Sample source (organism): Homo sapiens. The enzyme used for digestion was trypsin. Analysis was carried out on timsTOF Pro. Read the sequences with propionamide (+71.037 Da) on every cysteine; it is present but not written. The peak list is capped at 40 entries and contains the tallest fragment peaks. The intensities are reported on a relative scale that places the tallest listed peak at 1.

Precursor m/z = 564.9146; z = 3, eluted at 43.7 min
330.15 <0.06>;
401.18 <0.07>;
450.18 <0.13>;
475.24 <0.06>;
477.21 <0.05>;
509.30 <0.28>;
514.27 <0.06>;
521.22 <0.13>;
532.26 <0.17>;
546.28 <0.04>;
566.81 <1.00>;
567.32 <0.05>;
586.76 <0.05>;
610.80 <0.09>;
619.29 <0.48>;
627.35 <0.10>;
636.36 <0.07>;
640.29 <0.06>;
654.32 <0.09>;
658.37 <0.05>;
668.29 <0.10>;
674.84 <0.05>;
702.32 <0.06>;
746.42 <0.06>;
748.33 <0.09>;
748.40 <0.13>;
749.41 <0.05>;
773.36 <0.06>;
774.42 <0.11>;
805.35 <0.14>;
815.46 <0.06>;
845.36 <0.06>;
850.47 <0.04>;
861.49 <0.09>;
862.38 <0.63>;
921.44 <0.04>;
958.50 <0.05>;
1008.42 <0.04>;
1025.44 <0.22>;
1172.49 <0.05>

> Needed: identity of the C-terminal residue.
Arginine, i.e. R.

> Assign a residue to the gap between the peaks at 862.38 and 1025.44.
For a gap of 163.06, the match is tyrosine (Y), with residue mass 163.06.

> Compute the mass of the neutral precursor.
Result 1691.722 Da; calc: (m/z − 1.00728) × 3.

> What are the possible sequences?
CQFAFYGGESGYHR
Certainty: 99%
Competing matches: none found

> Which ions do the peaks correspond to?
| m/z | ion |
|---|---|
| 475.24 | y3 |
| 532.26 | y4 |
| 619.29 | y5 |
| 748.33 | y6 |
| 805.35 | y7 |
| 862.38 | y8 |
| 1025.44 | y9 |
| 586.76 | y10++ |
| 450.18 | b3 |
| 521.22 | b4 |
| 668.29 | b5 |
| 845.36 | y8-NH3 |
| 1008.42 | y9-NH3 |
| 640.29 | a5 |